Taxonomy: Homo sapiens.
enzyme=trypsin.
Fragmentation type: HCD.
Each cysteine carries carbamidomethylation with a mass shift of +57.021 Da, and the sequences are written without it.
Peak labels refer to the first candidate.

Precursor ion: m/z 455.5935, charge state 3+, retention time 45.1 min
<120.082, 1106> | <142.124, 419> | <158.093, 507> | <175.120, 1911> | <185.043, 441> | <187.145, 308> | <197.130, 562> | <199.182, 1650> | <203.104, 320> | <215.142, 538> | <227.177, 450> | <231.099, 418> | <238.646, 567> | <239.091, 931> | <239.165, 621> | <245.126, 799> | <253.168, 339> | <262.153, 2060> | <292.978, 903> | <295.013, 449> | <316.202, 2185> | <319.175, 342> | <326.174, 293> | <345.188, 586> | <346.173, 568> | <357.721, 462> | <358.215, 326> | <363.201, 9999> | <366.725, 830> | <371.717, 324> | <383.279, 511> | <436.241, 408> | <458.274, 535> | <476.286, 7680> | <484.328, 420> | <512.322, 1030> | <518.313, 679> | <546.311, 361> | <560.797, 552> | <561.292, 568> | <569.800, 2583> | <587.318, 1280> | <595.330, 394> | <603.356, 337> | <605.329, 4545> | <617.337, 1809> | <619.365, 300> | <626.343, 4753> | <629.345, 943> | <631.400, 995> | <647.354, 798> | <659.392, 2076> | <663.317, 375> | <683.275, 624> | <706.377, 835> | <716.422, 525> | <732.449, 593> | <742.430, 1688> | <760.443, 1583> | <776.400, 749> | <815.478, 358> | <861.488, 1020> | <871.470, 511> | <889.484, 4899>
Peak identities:
  175.12 y1
  262.15 y2
  363.20 y3
  476.29 y4
  238.65 y4++
  605.33 y5
  706.38 y6
  569.80 y9++
  626.34 y10++
  227.18 b2
  383.28 b3
  512.32 b4
  659.39 b5
  760.44 b6
  889.48 b7
  158.09 y1-NH3
  245.13 y2-NH3
  345.19 y3-H2O
  346.17 y3-NH3
  458.27 y4-H2O
  587.32 y5-H2O
  560.80 y9-H2O++
  561.29 y9-NH3++
  617.34 y10-H2O++
  742.43 b6-H2O
  371.72 b6-H2O++
  871.47 b7-H2O
  436.24 b7-H2O++
  199.18 a2
  484.33 a4
  631.40 a5
  732.45 a6
  861.49 a7
  187.15 int(IT-CO)
  197.13 int(IT-H2O)
  203.10 int(TE-CO)
  215.14 int(IT)
  231.10 int(TE)
  120.08 immonium F
Top hit: ILREFTEITSR
Estimated probability: 99%
Elemental formula: C60H101N17O19; Share of listed intensity explained: 81%; Bond coverage: 10 of 10; Protein: SH3 domain-containing YSC84-like protein 1 (SH3YL1, Q96HL8); Organism: Homo sapiens; Order not shown by the fragments: none